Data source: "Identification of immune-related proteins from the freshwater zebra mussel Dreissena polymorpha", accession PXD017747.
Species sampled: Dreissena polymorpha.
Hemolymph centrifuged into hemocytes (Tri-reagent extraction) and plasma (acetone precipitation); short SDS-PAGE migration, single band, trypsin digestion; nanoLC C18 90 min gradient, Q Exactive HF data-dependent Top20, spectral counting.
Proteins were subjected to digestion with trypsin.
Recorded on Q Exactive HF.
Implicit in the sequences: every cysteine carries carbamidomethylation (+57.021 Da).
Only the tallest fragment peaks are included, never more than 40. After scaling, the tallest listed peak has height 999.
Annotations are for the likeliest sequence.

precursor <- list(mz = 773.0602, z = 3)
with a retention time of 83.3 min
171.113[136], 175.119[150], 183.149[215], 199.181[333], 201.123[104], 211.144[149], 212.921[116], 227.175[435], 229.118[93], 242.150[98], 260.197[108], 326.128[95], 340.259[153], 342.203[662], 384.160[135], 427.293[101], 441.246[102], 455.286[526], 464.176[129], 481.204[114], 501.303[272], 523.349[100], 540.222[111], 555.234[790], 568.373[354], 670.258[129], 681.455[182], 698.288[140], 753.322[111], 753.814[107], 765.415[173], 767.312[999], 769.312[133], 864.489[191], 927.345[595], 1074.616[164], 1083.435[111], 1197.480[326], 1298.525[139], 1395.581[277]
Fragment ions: y1 +R (175.12), y4 +GYC (555.23), y5 +D (670.26), y6 +P (767.31), y6^2 (384.16), y7 +C (927.35), y7^2 (464.18), y9 +GV (1083.44), y11 +GG (1197.48), y12 +T (1298.53), y13 +P (1395.58), y13^2 (698.29), b2 +LL (227.18), b3 +D (342.20), b4 +I (455.29), b5 +L (568.37), b6 +L (681.46), y14-H2O^2 (753.32), y14-NH3^2 (753.81), a2 (199.18), a4 (427.29), int. LD-CO (201.12), int. LD (229.12), int. LQ (242.15), int. ILL (340.26)
Best hit: LLDILLLQPTGGGVCPDGYCR
Confidence in the match: 0.99
Modified residues: only the fixed ones
Chemical formula: C101H165N27O31S2
Calculated monoisotopic mass: 2316.1606 Da
Precursor error: -0.8 ppm
Share of listed intensity explained: 77%
Backbone bonds with an ion: 14 of 20
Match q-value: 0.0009
From protein: C-type lectin domain-containing protein (DPMN_099163, A0A9D4LFZ7)
Location: 21-41
Organism: Dreissena polymorpha
Peptide ends: one end was not made by the enzyme
Residues the ladder does not order: L7-Q8, G13-V14, G18-C20